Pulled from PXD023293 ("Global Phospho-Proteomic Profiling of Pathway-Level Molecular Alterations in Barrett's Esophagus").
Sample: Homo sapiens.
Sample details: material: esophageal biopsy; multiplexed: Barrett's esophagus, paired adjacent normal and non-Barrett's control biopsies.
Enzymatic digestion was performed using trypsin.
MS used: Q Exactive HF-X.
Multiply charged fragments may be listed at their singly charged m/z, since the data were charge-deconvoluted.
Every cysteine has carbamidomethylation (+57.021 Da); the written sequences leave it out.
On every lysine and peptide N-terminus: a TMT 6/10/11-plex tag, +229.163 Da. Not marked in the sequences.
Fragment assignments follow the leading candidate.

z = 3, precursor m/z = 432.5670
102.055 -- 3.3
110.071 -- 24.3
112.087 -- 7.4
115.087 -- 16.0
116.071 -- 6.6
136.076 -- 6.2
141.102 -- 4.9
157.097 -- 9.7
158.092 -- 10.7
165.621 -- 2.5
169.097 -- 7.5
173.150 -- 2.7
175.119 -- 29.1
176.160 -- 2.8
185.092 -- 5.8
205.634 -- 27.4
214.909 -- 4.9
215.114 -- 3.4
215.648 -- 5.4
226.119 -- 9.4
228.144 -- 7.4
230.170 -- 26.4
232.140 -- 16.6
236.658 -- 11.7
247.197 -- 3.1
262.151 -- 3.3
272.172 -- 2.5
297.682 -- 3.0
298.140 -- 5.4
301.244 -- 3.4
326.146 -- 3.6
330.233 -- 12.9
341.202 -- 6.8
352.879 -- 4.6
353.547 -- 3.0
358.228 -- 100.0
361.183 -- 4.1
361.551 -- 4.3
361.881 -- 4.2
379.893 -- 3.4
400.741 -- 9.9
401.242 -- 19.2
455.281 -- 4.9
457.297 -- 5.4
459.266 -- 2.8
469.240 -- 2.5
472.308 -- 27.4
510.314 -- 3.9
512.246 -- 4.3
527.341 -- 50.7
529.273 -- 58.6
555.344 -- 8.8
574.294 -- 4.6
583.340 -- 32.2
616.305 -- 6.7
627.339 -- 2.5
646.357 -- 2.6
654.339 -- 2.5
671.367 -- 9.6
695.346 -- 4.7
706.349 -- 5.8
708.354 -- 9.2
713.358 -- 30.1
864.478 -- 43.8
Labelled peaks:
| m/z | ion |
|---|---|
| 358.228 | b_1 |
| 529.273 | y_5 |
| 864.478 | b_6 |
| 583.340 | b_3 |
| 713.358 | y_7 |
| 175.119 | y_1 |
| 230.170 | intact tag |
| 232.140 | y_2 |
| 330.233 | a_1 |
| 158.092 | y_1-NH3 |
| 157.097 | int. PS-CO |
| 226.119 | int. PQ |
| 555.344 | a_3 |
| 169.097 | int. PA |
| 112.087 | imm(R-NH3) |
| 616.305 | y_6 |
| 185.092 | int. PS |
| 298.140 | int. PAE |
| 141.102 | int. PA-CO |
| 455.281 | b_2 |
| 695.346 | y_7-H2O |
| 512.246 | y_5-NH3 |
| 361.183 | y_3 |
| 215.114 | y_2-NH3 |
| 102.055 | imm(E) |
Putative peptide: QPQPSPAEGR
Assignment confidence: almost certain
Theoretical neutral mass: 1294.6833 Da
Mass error: -3.1 ppm
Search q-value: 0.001
From protein: Methionine--tRNA ligase, cytoplasmic (MARS1, P56192)
Position in protein: 205-214
Organism: Homo sapiens
Observed mass: 1294.679 Da